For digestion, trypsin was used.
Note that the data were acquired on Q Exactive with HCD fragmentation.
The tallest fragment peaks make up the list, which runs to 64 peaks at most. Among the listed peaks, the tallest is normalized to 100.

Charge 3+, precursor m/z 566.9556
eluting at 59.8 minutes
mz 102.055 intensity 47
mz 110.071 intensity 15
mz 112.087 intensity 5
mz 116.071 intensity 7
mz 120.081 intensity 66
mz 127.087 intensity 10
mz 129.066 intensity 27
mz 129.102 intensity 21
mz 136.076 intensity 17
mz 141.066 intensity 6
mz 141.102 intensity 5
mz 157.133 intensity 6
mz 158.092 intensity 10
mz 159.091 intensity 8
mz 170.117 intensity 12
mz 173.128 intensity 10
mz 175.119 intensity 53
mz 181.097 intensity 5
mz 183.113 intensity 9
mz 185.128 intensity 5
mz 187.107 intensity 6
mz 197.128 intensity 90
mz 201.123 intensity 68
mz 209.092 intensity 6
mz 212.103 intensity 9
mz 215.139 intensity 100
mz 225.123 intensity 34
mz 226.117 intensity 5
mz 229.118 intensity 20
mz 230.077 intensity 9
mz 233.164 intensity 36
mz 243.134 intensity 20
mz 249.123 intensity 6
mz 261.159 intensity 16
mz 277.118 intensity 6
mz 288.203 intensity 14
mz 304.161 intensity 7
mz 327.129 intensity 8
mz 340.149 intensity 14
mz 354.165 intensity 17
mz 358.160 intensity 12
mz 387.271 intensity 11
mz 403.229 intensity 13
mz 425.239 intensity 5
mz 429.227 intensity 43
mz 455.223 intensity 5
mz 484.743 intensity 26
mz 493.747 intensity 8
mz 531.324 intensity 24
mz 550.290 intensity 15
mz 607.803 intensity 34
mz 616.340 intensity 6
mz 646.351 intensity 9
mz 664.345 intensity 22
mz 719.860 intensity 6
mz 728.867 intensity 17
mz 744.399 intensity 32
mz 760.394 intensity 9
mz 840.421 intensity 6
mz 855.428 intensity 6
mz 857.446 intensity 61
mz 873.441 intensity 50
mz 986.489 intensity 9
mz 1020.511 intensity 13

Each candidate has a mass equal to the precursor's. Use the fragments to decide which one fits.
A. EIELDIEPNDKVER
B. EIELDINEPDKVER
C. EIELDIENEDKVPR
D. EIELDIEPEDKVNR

The answer is A.

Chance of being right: 0.99
Fragment assignments:
175.119  y1
304.161  y2
403.229  y3
531.324  y4
646.351  y5
760.394  y6
857.446  y7
429.227  y7^2
986.489  y8
493.747  y8^2
550.290  y9^2
607.803  y10^2
664.345  y11^2
728.867  y12^2
243.134  b2
158.092  y1-NH3
840.421  y7-NH3
484.743  y8-H2O^2
719.860  y12-H2O^2
225.123  b2-H2O
354.165  b3-H2O
102.055  a1
215.139  a2
201.123  int. LD-CO
212.103  int. PN
229.118  int. LD
230.077  int. ND
327.129  int. PND
340.149  int. ELD-H2O
358.160  int. ELD
455.223  int. PNDK
112.087  imm(R-NH3)